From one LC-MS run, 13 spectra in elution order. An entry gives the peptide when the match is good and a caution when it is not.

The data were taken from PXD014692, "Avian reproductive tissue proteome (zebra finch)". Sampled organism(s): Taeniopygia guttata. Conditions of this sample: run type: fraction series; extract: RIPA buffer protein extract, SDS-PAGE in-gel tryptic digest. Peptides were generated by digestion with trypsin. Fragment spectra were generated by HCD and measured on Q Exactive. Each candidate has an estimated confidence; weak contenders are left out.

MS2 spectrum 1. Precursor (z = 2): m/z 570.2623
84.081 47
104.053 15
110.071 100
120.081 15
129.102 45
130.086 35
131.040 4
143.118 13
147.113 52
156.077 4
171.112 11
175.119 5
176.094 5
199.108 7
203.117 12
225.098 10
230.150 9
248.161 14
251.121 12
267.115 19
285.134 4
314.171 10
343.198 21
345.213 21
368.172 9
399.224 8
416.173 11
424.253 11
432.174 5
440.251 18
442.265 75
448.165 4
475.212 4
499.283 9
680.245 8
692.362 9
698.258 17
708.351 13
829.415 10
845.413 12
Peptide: M[Oxidation]FH[Oxidation]SYPPTK [70%]
Interpreted peaks:
| m/z | ion |
|---|---|
| 147.113 | y(1) |
| 248.161 | y(2) |
| 345.213 | y(3) |
| 442.265 | y(4) |
| 692.362 | y(6) |
| 845.413 | y(7) |
| 448.165 | b(3) |
| 698.258 | b(5) |
| 129.102 | y(1)-H2O |
| 130.086 | y(1)-NH3 |
| 230.150 | y(2)-H2O |
| 424.253 | y(4)-H2O |
| 680.245 | b(5)-H2O |
| 267.115 | a(2) |
| 171.112 | internal PT-CO |
| 199.108 | internal PT |
| 84.081 | K-NH3 immonium |
| 104.053 | M immonium |
| 110.071 | H immonium |
| 120.081 | F immonium |

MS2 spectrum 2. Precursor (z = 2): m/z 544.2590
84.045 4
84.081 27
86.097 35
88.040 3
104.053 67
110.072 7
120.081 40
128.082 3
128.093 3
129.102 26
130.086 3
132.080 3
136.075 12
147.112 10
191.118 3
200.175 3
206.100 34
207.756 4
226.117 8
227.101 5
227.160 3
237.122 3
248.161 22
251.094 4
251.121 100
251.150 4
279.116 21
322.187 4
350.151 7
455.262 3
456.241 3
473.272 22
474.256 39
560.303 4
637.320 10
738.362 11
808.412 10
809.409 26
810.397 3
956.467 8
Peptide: MFATYPQ[Deamidated]TK [90%]
Precursor error: -2.0 ppm; Explained intensity: 72%; Cleavages seen: 7 of 8; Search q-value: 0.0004
Interpreted peaks:
| m/z | ion |
|---|---|
| 147.112 | y(1) |
| 248.161 | y(2) |
| 474.256 | y(4) |
| 637.320 | y(5) |
| 738.362 | y(6) |
| 809.409 | y(7) |
| 956.467 | y(8) |
| 279.116 | b(2) |
| 350.151 | b(3) |
| 129.102 | y(1)-H2O |
| 130.086 | y(1)-NH3 |
| 456.241 | y(4)-H2O |
| 251.121 | a(2) |
| 227.101 | internal PQ[Deamidated] |
| 84.081 | K-NH3 immonium |
| 104.053 | M immonium |
| 120.081 | F immonium |
| 136.075 | Y immonium |

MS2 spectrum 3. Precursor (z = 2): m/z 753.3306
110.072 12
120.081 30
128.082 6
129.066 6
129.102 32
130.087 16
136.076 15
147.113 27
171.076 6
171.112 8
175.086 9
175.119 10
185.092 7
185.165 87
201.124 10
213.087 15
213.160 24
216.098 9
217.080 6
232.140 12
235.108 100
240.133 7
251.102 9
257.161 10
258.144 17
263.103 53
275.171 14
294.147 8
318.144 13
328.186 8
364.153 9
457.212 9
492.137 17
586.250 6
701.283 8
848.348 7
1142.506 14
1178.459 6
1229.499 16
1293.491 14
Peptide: LVDTNN[Deamidated]FDEYM[Oxidation]K [50%] / LVDTN[Deamidated]NFDEYM[Oxidation]K [50%]
Too few site-determining ions to place the modification firmly.
Interpreted peaks (first sequence):
| m/z | ion |
|---|---|
| 147.113 | y(1) |
| 294.147 | y(2) |
| 457.212 | y(3) |
| 586.250 | y(4) |
| 701.283 | y(5) |
| 848.348 | y(6) |
| 1178.459 | y(9) |
| 1293.491 | y(10) |
| 213.160 | b(2) |
| 328.186 | b(3) |
| 129.102 | y(1)-H2O |
| 130.087 | y(1)-NH3 |
| 1229.499 | y(10)-CH4SO |
| 185.165 | a(2) |
| 120.081 | F immonium |
| 136.076 | Y immonium |

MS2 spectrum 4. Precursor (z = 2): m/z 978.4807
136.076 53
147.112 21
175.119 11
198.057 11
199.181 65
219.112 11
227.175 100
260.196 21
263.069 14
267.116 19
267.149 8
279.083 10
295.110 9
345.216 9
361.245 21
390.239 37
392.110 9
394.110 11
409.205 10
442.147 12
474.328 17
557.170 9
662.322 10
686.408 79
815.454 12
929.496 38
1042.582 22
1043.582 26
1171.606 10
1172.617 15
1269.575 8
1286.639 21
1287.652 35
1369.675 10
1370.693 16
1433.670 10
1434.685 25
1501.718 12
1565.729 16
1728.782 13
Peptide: ILYMM[Oxidation]DEINEPDLTLK with an M+2 precursor [95%]
Explained intensity: 84%; Cleavages seen: 13 of 15; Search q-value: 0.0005; Organism: Taeniopygia guttata
Interpreted peaks:
| m/z | ion |
|---|---|
| 147.112 | y(1) |
| 260.196 | y(2) |
| 361.245 | y(3) |
| 474.328 | y(4) |
| 686.408 | y(6) |
| 815.454 | y(7) |
| 929.496 | y(8) |
| 1042.582 | y(9) |
| 1171.606 | y(10) |
| 1286.639 | y(11) |
| 1433.670 | y(12) |
| 227.175 | b(2) |
| 390.239 | b(3) |
| 1369.675 | y(12)-CH4SO |
| 199.181 | a(2) |
| 263.069 | internal M[Oxidation]D |
| 267.116 | internal YM-CO |
| 279.083 | internal MM[Oxidation] |
| 295.110 | internal YM |
| 392.110 | internal M[Oxidation]DE |
| 394.110 | internal MM[Oxidation]D |
| 442.147 | internal YMM[Oxidation] |
| 557.170 | internal YMM[Oxidation]D |
| 136.076 | Y immonium |
| 1043.582 | y(9) 13C |
| 1172.617 | y(10) 13C |
| 1287.652 | y(11) 13C |
| 1434.685 | y(12) 13C |

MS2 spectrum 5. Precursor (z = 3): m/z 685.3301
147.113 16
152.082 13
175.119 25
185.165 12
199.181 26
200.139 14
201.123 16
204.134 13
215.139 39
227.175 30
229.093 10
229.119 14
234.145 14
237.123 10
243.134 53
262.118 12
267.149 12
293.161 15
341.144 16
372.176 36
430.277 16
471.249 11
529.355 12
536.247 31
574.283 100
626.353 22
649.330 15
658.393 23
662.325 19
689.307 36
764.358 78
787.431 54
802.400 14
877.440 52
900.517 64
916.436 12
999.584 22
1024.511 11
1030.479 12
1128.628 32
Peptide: [Acetyl]-HLNEIDLFNNIDPNESK [75%]
Interpreted peaks:
| m/z | ion |
|---|---|
| 147.113 | y(1) |
| 234.145 | y(2) |
| 574.283 | y(5) |
| 689.307 | y(6) |
| 802.400 | y(7) |
| 916.436 | y(8) |
| 1030.479 | y(9) |
| 293.161 | b(2) |
| 536.247 | b(4) |
| 649.330 | b(5) |
| 764.358 | b(6) |
| 877.440 | b(7) |
| 1024.511 | b(8) |
| 152.082 | a(1) |
| 201.123 | internal ID-CO |
| 215.139 | internal EI-CO |
| 229.093 | internal NN |
| 229.119 | internal ID |
| 243.134 | internal EI |
| 262.118 | internal FN |
| 341.144 | internal PNE |

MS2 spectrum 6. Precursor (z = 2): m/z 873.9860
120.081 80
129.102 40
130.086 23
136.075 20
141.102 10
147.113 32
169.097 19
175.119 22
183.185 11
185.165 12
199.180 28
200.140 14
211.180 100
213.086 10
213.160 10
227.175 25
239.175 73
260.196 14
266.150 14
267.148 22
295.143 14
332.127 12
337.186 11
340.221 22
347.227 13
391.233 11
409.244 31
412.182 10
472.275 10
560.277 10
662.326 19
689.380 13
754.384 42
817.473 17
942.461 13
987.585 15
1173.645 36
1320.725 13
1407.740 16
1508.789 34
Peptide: [Delta:H(2)C(2)]-VLTSFGEAVKNLDSIK [85%]
Precursor error: +0.6 ppm; Explained intensity: 61%; Cleavages seen: 10 of 15; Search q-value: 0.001
Interpreted peaks:
| m/z | ion |
|---|---|
| 147.113 | y(1) |
| 260.196 | y(2) |
| 347.227 | y(3) |
| 689.380 | y(6) |
| 817.473 | y(7) |
| 987.585 | y(9) |
| 1173.645 | y(11) |
| 1320.725 | y(12) |
| 1407.740 | y(13) |
| 1508.789 | y(14) |
| 239.175 | b(2) |
| 340.221 | b(3) |
| 129.102 | y(1)-H2O |
| 130.086 | y(1)-NH3 |
| 409.244 | b(4)-H2O |
| 211.180 | a(2) |
| 120.081 | F immonium |

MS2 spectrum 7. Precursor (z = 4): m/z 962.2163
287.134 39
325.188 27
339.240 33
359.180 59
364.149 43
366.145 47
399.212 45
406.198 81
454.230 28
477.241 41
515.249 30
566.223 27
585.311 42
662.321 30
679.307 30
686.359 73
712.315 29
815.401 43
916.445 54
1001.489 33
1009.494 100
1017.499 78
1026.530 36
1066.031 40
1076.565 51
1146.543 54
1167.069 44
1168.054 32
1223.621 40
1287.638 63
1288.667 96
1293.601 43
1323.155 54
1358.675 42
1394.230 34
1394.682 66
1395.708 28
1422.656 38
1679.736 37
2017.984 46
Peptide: IEYAMAYSQAAAGALSDIPLKQEEFETTETSVSHR with an M+2 precursor [95%]
Explained intensity: 68%; Cleavages seen: 21 of 34; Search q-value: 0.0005; Organism: Taeniopygia guttata
Interpreted peaks:
| m/z | ion |
|---|---|
| 399.212 | y(3) |
| 585.311 | y(5) |
| 686.359 | y(6) |
| 815.401 | y(7) |
| 916.445 | y(8) |
| 1017.499 | y(9) |
| 1146.543 | y(10) |
| 1293.601 | y(11) |
| 1422.656 | y(12) |
| 1679.736 | y(14) |
| 2017.984 | y(17) |
| 1009.494 | y(17) 2+ |
| 1066.031 | y(18) 2+ |
| 1167.069 | y(20) 2+ |
| 1223.621 | y(21) 2+ |
| 1287.638 | y(23) 2+ |
| 1323.155 | y(24) 2+ |
| 1358.675 | y(25) 2+ |
| 1001.489 | y(28) 3+ |
| 406.198 | b(3) |
| 477.241 | b(4) |
| 679.307 | b(6) |
| 287.134 | internal SQA |
| 339.240 | internal PLK |
| 364.149 | internal EYA |
| 515.249 | internal KQEE |

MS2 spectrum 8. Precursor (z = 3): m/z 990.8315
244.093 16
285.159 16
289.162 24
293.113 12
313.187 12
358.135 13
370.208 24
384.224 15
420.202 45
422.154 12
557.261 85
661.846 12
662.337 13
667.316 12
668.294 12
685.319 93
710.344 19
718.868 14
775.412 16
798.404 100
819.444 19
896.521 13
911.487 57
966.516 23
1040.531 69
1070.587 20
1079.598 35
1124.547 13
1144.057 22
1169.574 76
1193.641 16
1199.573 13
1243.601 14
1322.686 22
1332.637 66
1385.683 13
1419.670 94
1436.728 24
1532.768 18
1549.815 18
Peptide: VVNGLAQHFLNENLSYEEIIQHMNR with an M+2 precursor [99%]
Explained intensity: 91%; Cleavages seen: 21 of 24; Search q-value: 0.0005; Organism: Taeniopygia guttata
Interpreted peaks:
| m/z | ion |
|---|---|
| 289.162 | y(2) |
| 420.202 | y(3) |
| 557.261 | y(4) |
| 685.319 | y(5) |
| 798.404 | y(6) |
| 911.487 | y(7) |
| 1040.531 | y(8) |
| 1169.574 | y(9) |
| 1332.637 | y(10) |
| 1419.670 | y(11) |
| 710.344 | y(11) 2+ |
| 1144.057 | y(18) 2+ |
| 1243.601 | y(20) 2+ |
| 1385.683 | y(23) 2+ |
| 313.187 | b(3) |
| 370.208 | b(4) |
| 819.444 | b(8) |
| 966.516 | b(9) |
| 1079.598 | b(10) |
| 1193.641 | b(11) |
| 1322.686 | b(12) |
| 661.846 | b(12) 2+ |
| 1436.728 | b(13) |
| 718.868 | b(13) 2+ |
| 1549.815 | b(14) |
| 775.412 | b(14) 2+ |
| 668.294 | y(5)-NH3 |
| 1199.573 | y(19)-NH3 2+ |
| 244.093 | internal NE |
| 293.113 | internal YE |
| 358.135 | internal NEN |
| 384.224 | internal VNGL |
| 422.154 | internal YEE |

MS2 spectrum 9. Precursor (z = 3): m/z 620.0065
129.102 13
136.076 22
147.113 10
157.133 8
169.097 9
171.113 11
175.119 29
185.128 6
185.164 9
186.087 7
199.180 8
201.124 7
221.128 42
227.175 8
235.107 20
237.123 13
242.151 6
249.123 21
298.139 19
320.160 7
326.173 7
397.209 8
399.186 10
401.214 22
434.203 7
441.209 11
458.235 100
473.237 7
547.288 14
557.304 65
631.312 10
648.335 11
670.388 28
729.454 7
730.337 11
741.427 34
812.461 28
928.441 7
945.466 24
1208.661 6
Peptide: TFANITPAEVAALVGPER with an M+2 precursor [99%]
Explained intensity: 79%; Cleavages seen: 13 of 17; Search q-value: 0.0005; Organism: Taeniopygia guttata
Interpreted peaks:
| m/z | ion |
|---|---|
| 175.119 | y(1) |
| 401.214 | y(3) |
| 458.235 | y(4) |
| 557.304 | y(5) |
| 670.388 | y(6) |
| 741.427 | y(7) |
| 812.461 | y(8) |
| 1208.661 | y(12) |
| 249.123 | b(2) |
| 320.160 | b(3) |
| 434.203 | b(4) |
| 547.288 | b(5) |
| 648.335 | b(6) |
| 945.466 | b(9) |
| 441.209 | y(4)-NH3 |
| 631.312 | b(6)-NH3 |
| 928.441 | b(9)-NH3 |
| 221.128 | a(2) |
| 157.133 | internal AL-CO |
| 169.097 | internal PA |
| 171.113 | internal VA |
| 185.128 | internal AL |
| 186.087 | internal AN |
| 242.151 | internal VAA |
| 298.139 | internal PAE |
| 397.209 | internal PAEV |
| 399.186 | internal TPAE |

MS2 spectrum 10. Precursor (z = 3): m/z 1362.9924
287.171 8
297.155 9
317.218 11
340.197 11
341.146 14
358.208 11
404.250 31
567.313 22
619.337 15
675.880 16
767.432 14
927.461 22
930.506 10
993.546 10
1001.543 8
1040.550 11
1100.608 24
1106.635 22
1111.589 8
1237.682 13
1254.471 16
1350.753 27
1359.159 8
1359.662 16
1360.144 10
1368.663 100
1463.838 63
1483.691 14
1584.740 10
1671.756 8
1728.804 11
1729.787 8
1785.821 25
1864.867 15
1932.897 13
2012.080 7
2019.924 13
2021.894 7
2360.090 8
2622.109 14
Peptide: ATGKPAQYIAVHIIPDQMMSFGGSTDPC[Carbamidomethyl]ALC[Carbamidomethyl]SLYSIGK with an M+2 precursor [85%] / ATGKPAQYIAVHIIPDQ[Deamidated]MMSFGGSTDPC[Carbamidomethyl]ALC[Carbamidomethyl]SLYSIGK with an M+1 precursor [15%]
The 1 Da shift has two readings: isotope or deamidation.
Explained intensity: 85%; Cleavages seen: 22 of 37; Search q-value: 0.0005
Interpreted peaks (first sequence):
| m/z | ion |
|---|---|
| 317.218 | y(3) |
| 404.250 | y(4) |
| 567.313 | y(5) |
| 767.432 | y(7) |
| 927.461 | y(8) |
| 1040.550 | y(9) |
| 1111.589 | y(10) |
| 1368.663 | y(12) |
| 1483.691 | y(13) |
| 1584.740 | y(14) |
| 1671.756 | y(15) |
| 1728.804 | y(16) |
| 1785.821 | y(17) |
| 1932.897 | y(18) |
| 2019.924 | y(19) |
| 2622.109 | y(24) |
| 358.208 | b(4) |
| 930.506 | b(9) |
| 1001.543 | b(10) |
| 1100.608 | b(11) |
| 1237.682 | b(12) |
| 619.337 | b(12) 2+ |
| 1350.753 | b(13) |
| 675.880 | b(13) 2+ |
| 1463.838 | b(14) |
| 1359.159 | b(26) 2+ |
| 340.197 | b(4)-H2O |
| 287.171 | internal TGK |
| 297.155 | internal PAQ |
| 341.146 | internal PDQ |
| 1359.662 | b(26) 2+ 13C |

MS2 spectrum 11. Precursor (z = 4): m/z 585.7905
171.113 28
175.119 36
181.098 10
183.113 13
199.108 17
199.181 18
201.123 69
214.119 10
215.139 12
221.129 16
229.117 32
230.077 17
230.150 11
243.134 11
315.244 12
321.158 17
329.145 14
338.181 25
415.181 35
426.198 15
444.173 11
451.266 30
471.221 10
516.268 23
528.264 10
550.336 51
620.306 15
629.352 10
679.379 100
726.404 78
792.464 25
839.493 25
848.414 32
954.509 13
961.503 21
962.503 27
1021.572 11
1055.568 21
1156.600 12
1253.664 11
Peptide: DLTFDSYMIPTTDLPLGHFR with an M+1 precursor [99%]
Explained intensity: 39%; Cleavages seen: 10 of 19; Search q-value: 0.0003; Organism: Taeniopygia guttata
Interpreted peaks:
| m/z | ion |
|---|---|
| 175.119 | y(1) |
| 516.268 | y(4) |
| 629.352 | y(5) |
| 726.404 | y(6) |
| 839.493 | y(7) |
| 954.509 | y(8) |
| 1055.568 | y(9) |
| 1156.600 | y(10) |
| 1253.664 | y(11) |
| 229.117 | b(2) |
| 201.123 | a(2) |
| 415.181 | internal PTTD |
| 528.264 | internal PTTDL |

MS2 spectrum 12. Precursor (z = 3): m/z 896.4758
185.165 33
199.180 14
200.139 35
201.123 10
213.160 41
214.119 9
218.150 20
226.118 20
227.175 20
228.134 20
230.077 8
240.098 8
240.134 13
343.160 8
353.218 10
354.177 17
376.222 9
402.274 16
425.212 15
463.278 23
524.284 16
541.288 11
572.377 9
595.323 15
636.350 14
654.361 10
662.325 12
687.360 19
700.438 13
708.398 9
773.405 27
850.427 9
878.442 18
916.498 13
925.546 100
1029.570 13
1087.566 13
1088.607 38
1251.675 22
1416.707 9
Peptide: LVYPAALMGISTSMYYPQQAVAIAK with an M+1 precursor [90%]
Explained intensity: 68%; Cleavages seen: 11 of 24; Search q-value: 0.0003; Organism: Taeniopygia guttata
Interpreted peaks:
| m/z | ion |
|---|---|
| 218.150 | y(2) |
| 402.274 | y(4) |
| 572.377 | y(6) |
| 700.438 | y(7) |
| 925.546 | y(9) |
| 463.278 | y(9) 2+ |
| 1088.607 | y(10) |
| 1251.675 | y(11) |
| 213.160 | b(2) |
| 376.222 | b(3) |
| 916.498 | b(9) |
| 1029.570 | b(10) |
| 200.139 | y(2)-H2O |
| 201.123 | y(2)-NH3 |
| 185.165 | a(2) |
| 226.118 | internal PQ |
| 240.134 | internal PAA |
| 353.218 | internal PAAL |
| 354.177 | internal PQQ |
| 425.212 | internal PQQA |
| 524.284 | internal PQQAV |
| 595.323 | internal PQQAVA |

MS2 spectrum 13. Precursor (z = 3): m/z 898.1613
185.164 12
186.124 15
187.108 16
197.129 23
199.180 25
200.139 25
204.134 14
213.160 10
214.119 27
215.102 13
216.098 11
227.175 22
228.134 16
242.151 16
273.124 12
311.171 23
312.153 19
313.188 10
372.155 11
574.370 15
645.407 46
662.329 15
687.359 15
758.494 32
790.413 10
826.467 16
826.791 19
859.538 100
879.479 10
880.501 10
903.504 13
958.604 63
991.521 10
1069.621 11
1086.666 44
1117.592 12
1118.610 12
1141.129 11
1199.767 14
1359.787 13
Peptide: VDPVNFK[Carboxymethyl]FLSQC[Carbamidomethyl]LQVTLATRLGK [65%]
Interpreted peaks:
| m/z | ion |
|---|---|
| 204.134 | y(2) |
| 574.370 | y(5) |
| 645.407 | y(6) |
| 758.494 | y(7) |
| 859.538 | y(8) |
| 958.604 | y(9) |
| 1086.666 | y(10) |
| 1199.767 | y(11) |
| 1359.787 | y(12) |
| 826.791 | y(21) 3+ |
| 215.102 | b(2) |
| 312.153 | b(3) |
| 1118.610 | b(9) |
| 186.124 | y(2)-H2O |
| 1069.621 | y(10)-NH3 |
| 187.108 | a(2) |
| 197.129 | internal PV |
| 200.139 | internal QV-CO |
| 214.119 | internal VN |
| 216.098 | internal SQ |
| 228.134 | internal QV |
| 242.151 | internal LQ |
| 311.171 | internal PVN |